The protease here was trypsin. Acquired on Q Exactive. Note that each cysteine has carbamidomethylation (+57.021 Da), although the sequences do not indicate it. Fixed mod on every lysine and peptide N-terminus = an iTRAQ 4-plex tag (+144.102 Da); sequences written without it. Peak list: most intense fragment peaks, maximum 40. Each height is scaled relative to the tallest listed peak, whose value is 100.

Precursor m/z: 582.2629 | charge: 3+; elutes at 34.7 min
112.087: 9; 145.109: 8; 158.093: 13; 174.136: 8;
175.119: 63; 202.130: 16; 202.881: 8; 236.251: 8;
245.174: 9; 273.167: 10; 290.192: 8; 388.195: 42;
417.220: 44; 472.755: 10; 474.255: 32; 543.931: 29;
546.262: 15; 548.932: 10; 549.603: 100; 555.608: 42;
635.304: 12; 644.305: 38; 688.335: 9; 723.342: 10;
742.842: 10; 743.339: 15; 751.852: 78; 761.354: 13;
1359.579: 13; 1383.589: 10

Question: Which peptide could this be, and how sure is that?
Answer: GADS[Phospho]GGEKEEGANR
Confidence: 0.99
Other contenders: n/a

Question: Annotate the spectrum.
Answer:
* 112.087 = immonium R-17
* 145.109 = whole tag
* 158.093 = y1-17
* 174.136 = a1
* 175.119 = y1
* 202.130 = b1
* 245.174 = a2
* 273.167 = b2
* 388.195 = b3
* 417.220 = y4
* 474.255 = y7^2
* 546.262 = y5
* 549.603 = prec-98^3
* 644.305 = b11-98^2
* 723.342 = y13-98^2

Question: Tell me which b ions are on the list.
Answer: b1, b2 and b3.

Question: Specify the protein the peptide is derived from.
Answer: Protein PBDC1 (Pbdc1, Q9D0B6), residues 181 to 194.